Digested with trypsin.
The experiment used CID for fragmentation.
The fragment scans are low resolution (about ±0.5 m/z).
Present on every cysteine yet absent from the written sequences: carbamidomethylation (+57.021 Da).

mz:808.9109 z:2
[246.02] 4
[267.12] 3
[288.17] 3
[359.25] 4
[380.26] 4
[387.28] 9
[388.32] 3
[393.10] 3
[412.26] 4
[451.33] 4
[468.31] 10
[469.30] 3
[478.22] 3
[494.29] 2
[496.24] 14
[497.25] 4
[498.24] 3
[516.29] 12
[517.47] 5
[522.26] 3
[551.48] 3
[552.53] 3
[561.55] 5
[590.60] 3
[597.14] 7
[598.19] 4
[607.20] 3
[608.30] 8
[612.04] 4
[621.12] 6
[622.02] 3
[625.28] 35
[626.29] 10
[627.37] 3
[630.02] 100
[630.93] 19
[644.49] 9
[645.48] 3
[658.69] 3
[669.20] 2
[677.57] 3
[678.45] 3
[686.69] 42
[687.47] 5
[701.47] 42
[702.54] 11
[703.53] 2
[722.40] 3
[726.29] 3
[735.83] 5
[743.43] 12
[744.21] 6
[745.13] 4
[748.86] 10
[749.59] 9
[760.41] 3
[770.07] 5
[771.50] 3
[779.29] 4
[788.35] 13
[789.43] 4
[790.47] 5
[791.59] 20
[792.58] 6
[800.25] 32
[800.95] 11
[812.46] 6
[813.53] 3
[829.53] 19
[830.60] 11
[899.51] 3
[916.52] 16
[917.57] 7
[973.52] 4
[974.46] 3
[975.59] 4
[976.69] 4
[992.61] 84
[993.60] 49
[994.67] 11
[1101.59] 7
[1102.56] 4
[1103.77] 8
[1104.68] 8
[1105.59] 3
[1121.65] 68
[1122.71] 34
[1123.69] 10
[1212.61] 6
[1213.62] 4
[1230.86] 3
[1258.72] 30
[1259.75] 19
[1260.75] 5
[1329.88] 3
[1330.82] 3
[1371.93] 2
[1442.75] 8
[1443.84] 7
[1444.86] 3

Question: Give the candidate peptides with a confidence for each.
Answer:
* MNIHEYQGKEVLR [0.99]

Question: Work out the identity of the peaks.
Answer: 288.17 -> y2, 359.25 -> b3, 387.28 -> y3, 388.32 -> y3 isotope, 468.31 -> a4, 478.22 -> b4-H2O, 496.24 -> b4, 497.25 -> b4 isotope, 516.29 -> y4, 517.47 -> y4 isotope, 607.20 -> b5-H2O, 608.30 -> b5-NH3, 625.28 -> b5, 626.29 -> b5 isotope, 630.02 -> y10++, 644.49 -> y5, 645.48 -> y5 isotope, 686.69 -> y11++, 701.47 -> y6, 702.54 -> y6 isotope, 743.43 -> y12++, 760.41 -> a6, 788.35 -> b6, 789.43 -> b6 isotope, 800.25 -> precursor-H2O++, 812.46 -> y7-NH3, 813.53 -> y7-NH3 isotope, 829.53 -> y7, 830.60 -> y7 isotope, 916.52 -> b7, 917.57 -> b7 isotope, 973.52 -> b8, 974.46 -> b8 isotope, 975.59 -> y8-NH3, 992.61 -> y8, 993.60 -> y8 isotope, 1101.59 -> b9, 1102.56 -> b9 isotope, 1121.65 -> y9, 1122.71 -> y9 isotope, 1212.61 -> b10-H2O, 1258.72 -> y10, 1259.75 -> y10 isotope, 1442.75 -> b12, 1443.84 -> b12 isotope

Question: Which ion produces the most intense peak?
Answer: Identity of m/z 630.02: y10++ - the last 10 residues (HEYQGKEVLR), charge 2+.

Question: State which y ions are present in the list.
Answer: y2, y3, y4, y5, y6, y7, y8, y9, y10, y11 and y12.

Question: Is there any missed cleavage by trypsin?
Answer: The chain stayed uncut after K9, which makes 1.